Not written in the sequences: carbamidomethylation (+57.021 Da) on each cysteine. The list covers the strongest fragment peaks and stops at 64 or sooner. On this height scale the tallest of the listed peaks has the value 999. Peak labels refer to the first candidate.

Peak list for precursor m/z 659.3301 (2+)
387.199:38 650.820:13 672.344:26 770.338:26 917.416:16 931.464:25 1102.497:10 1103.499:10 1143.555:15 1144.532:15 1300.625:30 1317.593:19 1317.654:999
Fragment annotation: 1317.654 = parent+ | 387.199 = y3+ | 672.344 = y5+ | 770.338 = y6-NH3+ | 931.464 = b8+ | 917.416 = y7-NH3+ | 1143.555 = b10+ | 650.820 = parent-NH3++ | 1103.499 = y9-NH3+ M+1 | 1102.497 = y9-NH3+
Top candidate: VVNAFDREPDR, probability 0.90
Modified residues: none
Elemental formula: C56H88N18O19
Matched intensity: 95%
Cleavages seen: 3 of 10
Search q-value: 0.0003
Peptide ends: one end was not made by the enzyme

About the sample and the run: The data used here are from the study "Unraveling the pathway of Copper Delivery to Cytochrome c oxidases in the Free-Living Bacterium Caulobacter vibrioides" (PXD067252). The material is from Caulobacter vibrioides NA1000. Experimental condition: strain: NA1000; material: whole cells. Proteins were proteolysed with trypsin. Instrument | timsTOF Pro.